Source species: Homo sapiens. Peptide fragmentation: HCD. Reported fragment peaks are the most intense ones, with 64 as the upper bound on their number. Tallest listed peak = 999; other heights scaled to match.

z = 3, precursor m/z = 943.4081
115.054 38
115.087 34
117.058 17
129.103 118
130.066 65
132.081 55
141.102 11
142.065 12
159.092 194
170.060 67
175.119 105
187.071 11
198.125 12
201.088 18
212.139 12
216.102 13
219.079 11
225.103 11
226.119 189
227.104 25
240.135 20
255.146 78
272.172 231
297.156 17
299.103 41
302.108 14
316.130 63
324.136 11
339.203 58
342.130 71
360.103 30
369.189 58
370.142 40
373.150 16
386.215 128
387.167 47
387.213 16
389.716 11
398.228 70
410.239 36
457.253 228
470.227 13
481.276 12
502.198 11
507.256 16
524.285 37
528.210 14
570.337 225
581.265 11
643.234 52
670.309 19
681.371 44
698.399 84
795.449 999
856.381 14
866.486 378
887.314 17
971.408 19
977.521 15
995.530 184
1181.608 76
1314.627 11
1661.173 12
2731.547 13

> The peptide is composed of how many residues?
It has 24 residues.

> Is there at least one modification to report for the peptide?
No modifications to list.

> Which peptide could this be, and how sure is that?
  AEKPEDWDEDMDGEWEAPQIANPR, 0.99

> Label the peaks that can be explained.
159.092 -> immonium W, 175.119 -> y1, 187.071 -> int GE, 198.125 -> int PQ-CO, 201.088 -> b2, 226.119 -> int PQ, 227.104 -> int PE, 255.146 -> y2-NH3, 272.172 -> y2, 297.156 -> int APQ, 316.130 -> int EW, 339.203 -> int PQI, 342.130 -> int PED, 360.103 -> int DED, 369.189 -> y3-NH3, 373.150 -> int GEW, 386.215 -> y3, 387.167 -> int WEA, 389.716 -> y7-NH3(2+), 398.228 -> y7(2+), 410.239 -> int APQI, 457.253 -> y4, 470.227 -> int KPED, 502.198 -> int GEWE, 524.285 -> int PQIAN, 528.210 -> int PEDW, 570.337 -> y5, 643.234 -> int PEDWD, 670.309 -> b6, 681.371 -> y6-NH3, 698.399 -> y6, 795.449 -> y7, 856.381 -> b7, 866.486 -> y8, 971.408 -> b8, 977.521 -> y9-H2O, 995.530 -> y9, 1181.608 -> y10

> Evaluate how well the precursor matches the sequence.
Calc. m/z 943.4083, error -0.2 ppm.

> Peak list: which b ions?
b2, b6, b7 and b8.

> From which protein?
Calnexin (CANX, P27824), residues 336 to 359.